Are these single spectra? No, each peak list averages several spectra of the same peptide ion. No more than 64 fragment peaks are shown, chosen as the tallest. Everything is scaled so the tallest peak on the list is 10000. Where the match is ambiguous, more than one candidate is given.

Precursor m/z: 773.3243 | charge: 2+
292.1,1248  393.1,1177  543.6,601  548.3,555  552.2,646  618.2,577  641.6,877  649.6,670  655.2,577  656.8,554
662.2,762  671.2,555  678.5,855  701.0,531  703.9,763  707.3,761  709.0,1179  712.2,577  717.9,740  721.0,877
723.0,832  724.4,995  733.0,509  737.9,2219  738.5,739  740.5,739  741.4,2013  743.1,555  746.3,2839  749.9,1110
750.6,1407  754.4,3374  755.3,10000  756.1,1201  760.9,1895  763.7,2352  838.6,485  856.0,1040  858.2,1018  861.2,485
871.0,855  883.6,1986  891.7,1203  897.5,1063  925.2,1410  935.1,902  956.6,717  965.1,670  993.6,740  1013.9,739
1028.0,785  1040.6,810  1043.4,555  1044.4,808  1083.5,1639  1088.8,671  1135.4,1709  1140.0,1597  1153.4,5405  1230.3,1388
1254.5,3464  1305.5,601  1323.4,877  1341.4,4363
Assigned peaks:
292.1 y2
393.1 y3
897.5 y7
1083.5 y9
1230.3 y10
925.2 b8
1153.4 b10
1254.5 b11
1341.4 b12
1135.4 b10-H2O
1323.4 b12-H2O
Rank 1: ESVFGEM(ox)EDITSW
Match probability: 99%
PTMs: oxidation on M7
Elemental formula: C67H96N14O26S
Calculated monoisotopic mass: 1544.6341 Da
Matched intensity: 28%
Bond coverage: 7 of 12
Protein: Homoserine O-acetyltransferase (met6, O60062)
Position in protein: 477-489
Protein's organism: Schizosaccharomyces pombe
Order not shown by the fragments: E1-V3, G5-E6, M7-E8, D9-I10

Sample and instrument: The biological source of the sample is Schizosaccharomyces pombe. Fragmentation = CID. Fragment m/z values are accurate only to about 0.5.